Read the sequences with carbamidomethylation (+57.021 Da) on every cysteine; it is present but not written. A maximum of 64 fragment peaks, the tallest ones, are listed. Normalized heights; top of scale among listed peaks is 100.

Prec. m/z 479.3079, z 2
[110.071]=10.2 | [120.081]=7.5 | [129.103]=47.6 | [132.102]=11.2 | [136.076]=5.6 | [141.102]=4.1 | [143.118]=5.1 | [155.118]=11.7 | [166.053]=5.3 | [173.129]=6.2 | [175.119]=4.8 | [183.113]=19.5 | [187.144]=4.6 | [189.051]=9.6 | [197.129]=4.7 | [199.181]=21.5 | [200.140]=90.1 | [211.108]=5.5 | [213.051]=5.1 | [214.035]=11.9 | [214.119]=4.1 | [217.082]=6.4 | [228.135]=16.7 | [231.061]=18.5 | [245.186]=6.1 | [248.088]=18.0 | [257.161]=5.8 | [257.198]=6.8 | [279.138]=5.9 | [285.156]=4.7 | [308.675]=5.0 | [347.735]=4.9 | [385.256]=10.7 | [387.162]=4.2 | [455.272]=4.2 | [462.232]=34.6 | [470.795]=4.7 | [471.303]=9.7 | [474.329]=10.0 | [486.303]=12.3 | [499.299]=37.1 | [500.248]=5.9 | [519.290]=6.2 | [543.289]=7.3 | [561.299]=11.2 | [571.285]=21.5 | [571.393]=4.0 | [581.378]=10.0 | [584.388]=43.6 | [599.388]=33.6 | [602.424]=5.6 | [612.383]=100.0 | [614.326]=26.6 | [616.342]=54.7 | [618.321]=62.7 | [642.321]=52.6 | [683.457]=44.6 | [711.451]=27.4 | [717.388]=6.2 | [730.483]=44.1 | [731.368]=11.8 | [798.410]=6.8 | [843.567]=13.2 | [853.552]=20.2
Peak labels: y1 132.102; y2 245.186; y4 474.329; y5 602.424; y7 730.483; y8 843.567; b2 228.135; b3 285.156; b6 612.383; b2-NH3 211.108; a2 200.140; a3 257.161; a6 584.388; parent-NH3++ 470.795; internal GAKK 385.256
Call: NLGAKKTLL, probability 0.99
Calculated monoisotopic mass: 956.6019 Da
Error: -0.6 ppm
Share of listed intensity explained: 33%
Backbone bonds with an ion: 8 of 8
Species: Caenorhabditis elegans
Measured neutral mass: 956.601 Da

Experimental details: The specimen is from Caenorhabditis elegans. Experimental condition: strain: syp-4::ha(ie29); gfp::cosa-1(meIs8); genotype: HA-tagged SYP-4, GFP-tagged COSA-1; material: meiotic nuclei from germline; time: young adult (48 hours after L1); medium: peptone-enriched nematode growth medium with E. coli OP50; treatment: bait: anti-HA antibody (SYP-4::HA); extract: anti-HA immunoprecipitation, in-gel digestion. Proteins were subjected to digestion with chymotrypsin.